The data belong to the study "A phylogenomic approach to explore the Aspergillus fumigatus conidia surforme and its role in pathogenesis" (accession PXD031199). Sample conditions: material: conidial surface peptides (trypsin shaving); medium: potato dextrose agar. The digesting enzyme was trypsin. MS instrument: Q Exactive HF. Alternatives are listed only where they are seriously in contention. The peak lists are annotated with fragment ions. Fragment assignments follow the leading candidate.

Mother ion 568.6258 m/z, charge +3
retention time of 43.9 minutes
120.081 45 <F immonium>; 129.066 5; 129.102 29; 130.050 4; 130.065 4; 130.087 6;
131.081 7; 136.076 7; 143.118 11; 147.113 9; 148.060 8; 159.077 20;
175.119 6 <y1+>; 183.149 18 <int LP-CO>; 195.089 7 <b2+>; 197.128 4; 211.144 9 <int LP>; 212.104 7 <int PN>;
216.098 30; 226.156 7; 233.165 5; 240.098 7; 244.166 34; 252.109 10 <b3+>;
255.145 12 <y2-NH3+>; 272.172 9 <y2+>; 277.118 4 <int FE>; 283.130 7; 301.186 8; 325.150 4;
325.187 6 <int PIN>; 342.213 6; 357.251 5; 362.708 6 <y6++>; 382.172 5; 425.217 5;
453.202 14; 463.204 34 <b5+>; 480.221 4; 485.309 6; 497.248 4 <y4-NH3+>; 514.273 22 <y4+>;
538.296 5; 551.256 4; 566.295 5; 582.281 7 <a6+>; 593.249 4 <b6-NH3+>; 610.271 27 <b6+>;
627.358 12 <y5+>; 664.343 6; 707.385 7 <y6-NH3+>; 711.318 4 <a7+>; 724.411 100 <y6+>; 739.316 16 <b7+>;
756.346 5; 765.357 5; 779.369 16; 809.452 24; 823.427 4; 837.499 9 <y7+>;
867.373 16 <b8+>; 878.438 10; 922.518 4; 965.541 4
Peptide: HGGPNFEQLPINQPR
Estimated confidence: high, 99%
Elemental formula: C75H114N24O22
Cleavages seen: 11 of 14
Stretches of unproven order: H1-G2, P4-N5, N12-Q13